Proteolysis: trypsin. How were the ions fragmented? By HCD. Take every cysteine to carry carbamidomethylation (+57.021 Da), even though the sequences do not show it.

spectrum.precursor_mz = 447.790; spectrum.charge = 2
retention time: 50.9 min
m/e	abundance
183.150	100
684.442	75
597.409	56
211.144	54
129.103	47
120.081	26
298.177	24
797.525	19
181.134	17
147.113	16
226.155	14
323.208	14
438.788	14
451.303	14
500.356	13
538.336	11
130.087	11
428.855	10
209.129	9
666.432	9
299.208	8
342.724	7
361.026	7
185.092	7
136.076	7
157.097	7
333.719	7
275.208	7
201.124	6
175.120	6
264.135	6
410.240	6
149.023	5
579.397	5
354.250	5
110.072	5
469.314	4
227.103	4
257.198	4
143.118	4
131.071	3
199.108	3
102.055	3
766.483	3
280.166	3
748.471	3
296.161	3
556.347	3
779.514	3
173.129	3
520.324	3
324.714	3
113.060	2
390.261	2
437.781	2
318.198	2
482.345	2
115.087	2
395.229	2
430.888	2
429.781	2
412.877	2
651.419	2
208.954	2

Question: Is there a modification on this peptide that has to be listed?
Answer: The answer is no.

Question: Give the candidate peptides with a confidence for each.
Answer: PLSPPKKK
ID confidence: highly likely, 90%

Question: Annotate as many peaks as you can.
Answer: 147.113 y1; 275.208 y2; 500.356 y4; 597.409 y5; 299.208 y5²⁺; 684.442 y6; 342.724 y6²⁺; 797.525 y7; 211.144 b2; 298.177 b3; 395.229 b4; 748.471 b7; 129.103 y1-H2O; 130.087 y1-NH3; 257.198 y2-H2O; 482.345 y4-H2O; 666.432 y6-H2O; 333.719 y6-H2O²⁺; 779.514 y7-H2O; 390.261 y7-H2O²⁺; 280.166 b3-H2O; 183.150 a2; 438.788 precursor-H2O²⁺; 157.097 int. SP-CO; 173.129 int. LS-CO; 185.092 int. SP; 201.124 int. LS; 226.155 int. PK; 323.208 int. PPK; 354.250 int. PKK; 410.240 int. SPPK; 451.303 int. PPKK

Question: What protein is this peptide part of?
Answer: PR domain zinc finger protein 2 (PRDM2, Q13029), residues 1482 to 1489; the same sequence is also encoded elsewhere (other genes: 1).